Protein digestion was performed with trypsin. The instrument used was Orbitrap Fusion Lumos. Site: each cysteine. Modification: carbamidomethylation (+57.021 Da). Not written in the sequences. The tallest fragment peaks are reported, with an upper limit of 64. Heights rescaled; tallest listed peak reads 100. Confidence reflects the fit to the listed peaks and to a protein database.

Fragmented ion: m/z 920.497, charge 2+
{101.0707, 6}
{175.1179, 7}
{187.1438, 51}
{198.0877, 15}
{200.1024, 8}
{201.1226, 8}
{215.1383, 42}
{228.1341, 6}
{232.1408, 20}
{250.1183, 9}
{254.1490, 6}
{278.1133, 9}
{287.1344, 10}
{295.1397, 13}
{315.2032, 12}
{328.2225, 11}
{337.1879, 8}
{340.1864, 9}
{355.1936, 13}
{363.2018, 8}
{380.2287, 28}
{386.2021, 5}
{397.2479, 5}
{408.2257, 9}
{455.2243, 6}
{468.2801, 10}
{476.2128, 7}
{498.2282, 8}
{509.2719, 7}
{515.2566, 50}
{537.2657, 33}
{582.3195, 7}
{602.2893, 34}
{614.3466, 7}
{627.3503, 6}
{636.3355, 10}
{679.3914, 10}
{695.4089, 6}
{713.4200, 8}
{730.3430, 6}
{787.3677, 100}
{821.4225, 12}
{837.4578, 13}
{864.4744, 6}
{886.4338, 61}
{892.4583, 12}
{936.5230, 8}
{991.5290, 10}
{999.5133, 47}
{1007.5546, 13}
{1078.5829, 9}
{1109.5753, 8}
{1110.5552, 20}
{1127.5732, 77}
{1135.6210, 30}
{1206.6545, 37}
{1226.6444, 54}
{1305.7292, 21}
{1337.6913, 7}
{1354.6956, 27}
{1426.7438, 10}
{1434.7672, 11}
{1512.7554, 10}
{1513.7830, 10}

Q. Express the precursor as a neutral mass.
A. Using (m/z − 1.00728) × 2, the mass is 1838.979 Da.

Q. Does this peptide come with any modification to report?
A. No, none to report.

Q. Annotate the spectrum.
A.
- 175.12: y1 +R
- 232.14: y2 +G
- 515.26: y5 +PGE
- 602.29: y6 +S
- 730.34: y7 +Q
- 787.37: y8 +G
- 886.43: y9 +V
- 999.51: y10 +L
- 1127.57: y11 +Q
- 1226.64: y12 +V
- 1354.70: y13 +Q
- 1512.76: y15 +SA
- 215.14: b2 +TI
- 328.22: b3 +L
- 614.35: b6 +SAQ
- 713.42: b7 +V
- 498.23: y5-17
- 1109.58: y11-18
- 1110.56: y11-17
- 1337.69: y13-17
- 397.25: b4-18
- 468.28: b5-18
- 695.41: b7-18
- 187.14: a2
- 200.10: AQ internal
- 201.12: LS internal
- 228.13: QV internal
- 287.13: SAQ internal
- 386.20: SAQV internal
- 101.07: immonium Q

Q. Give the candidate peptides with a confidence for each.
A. TILSAQVQLVGQSPGEGR (very strong, 99%)

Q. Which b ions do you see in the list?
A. b2, b3, b6 and b7.

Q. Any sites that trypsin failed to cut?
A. No site was missed.

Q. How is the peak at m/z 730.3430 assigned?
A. m/z 730.3430 corresponds to y7, i.e. the last 7 residues (QSPGEGR), charge 1+.

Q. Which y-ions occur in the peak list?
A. y1, y2, y5, y6, y7, y8, y9, y10, y11, y12, y13 and y15.